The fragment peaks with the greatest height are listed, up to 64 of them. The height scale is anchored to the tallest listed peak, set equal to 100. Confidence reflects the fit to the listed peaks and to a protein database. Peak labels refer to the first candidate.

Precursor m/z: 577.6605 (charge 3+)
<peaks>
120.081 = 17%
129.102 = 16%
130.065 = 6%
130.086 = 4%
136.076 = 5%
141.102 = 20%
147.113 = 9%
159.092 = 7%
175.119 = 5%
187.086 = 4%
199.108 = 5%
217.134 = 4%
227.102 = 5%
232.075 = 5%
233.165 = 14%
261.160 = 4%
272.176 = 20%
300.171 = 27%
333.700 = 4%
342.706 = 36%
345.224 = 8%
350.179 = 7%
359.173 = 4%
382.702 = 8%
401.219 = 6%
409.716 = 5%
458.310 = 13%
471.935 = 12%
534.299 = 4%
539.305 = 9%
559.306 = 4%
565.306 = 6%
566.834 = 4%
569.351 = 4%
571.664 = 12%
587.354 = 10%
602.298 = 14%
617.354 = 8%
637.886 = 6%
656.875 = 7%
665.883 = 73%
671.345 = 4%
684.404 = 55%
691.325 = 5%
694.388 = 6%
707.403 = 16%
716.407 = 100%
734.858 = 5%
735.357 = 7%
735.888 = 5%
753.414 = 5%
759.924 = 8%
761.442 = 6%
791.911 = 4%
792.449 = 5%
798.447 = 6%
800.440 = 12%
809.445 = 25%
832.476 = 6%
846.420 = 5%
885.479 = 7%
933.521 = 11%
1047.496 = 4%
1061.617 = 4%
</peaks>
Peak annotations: y1-H2O (129.102), y1-NH3 (130.086), y1 (147.113), immonium W (159.092), int(TP) (199.108), a2 (272.176), b2 (300.171), b3 (401.219), y11^2 (566.834), parent-H2O^3 (571.664), y12^2 (617.354), y13-H2O^2 (656.875), y13^2 (665.883), y14-H2O^2 (707.403), y14^2 (716.407), y7 (761.442), b7 (798.447), y15-H2O^2 (800.440), y15^2 (809.445), y8 (832.476), y9 (933.521), y10 (1061.617)
Shortlist:
1. IWTPTAKTATELTGLK (secure)
Chemical formula: C79H131N19O24 | Monoisotopic mass: 1729.9614 Da | Precursor mass error: -1.0 ppm | Share of listed intensity explained: 51% | Precursor neutral mass: 1729.960 Da | Residues whose order the peaks leave open: T10-L15

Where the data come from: Recorded for this sample: run type: standard. Precursors were fragmented using HCD. The sample consists of synthetic peptides.